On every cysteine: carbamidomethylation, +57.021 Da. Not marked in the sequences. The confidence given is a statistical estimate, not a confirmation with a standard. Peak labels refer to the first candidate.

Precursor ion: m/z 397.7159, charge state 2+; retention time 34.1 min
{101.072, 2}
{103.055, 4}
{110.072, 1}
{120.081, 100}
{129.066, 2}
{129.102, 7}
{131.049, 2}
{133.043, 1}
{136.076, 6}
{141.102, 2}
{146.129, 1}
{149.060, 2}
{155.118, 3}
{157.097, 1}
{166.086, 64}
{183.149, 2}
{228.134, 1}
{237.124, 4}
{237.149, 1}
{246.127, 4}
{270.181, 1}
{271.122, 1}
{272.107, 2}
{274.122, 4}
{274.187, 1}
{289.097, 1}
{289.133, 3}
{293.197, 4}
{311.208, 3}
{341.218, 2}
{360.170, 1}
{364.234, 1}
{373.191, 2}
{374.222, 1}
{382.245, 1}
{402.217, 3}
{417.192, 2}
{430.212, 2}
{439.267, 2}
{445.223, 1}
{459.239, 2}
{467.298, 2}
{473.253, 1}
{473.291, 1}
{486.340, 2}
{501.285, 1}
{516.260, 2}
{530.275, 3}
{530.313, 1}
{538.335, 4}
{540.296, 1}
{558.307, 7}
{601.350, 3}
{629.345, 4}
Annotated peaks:
120.081: imm F
133.043: imm C(cam)
166.086: y(1)
237.124: y(2)
430.212: internal-VCAV
459.239: b(4)
530.313: a(5)
540.296: b(5)-H2O
558.307: b(5)
601.350: a(6)
629.345: b(6)
Top candidate: KVCAVAF (medium); else KCVAVAF (very low)
Precursor neutral mass: 793.417 Da

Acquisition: Derived from Macrostomum lignano. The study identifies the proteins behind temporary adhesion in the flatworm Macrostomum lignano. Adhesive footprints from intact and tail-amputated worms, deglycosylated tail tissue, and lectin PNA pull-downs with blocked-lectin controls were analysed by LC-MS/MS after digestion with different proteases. Experimental condition: strain: DV1; material: tail tissue; extract: deglycosylated. Proteolysis was carried out with Lys-N. Instrument: Q Exactive; fragmentation: HCD.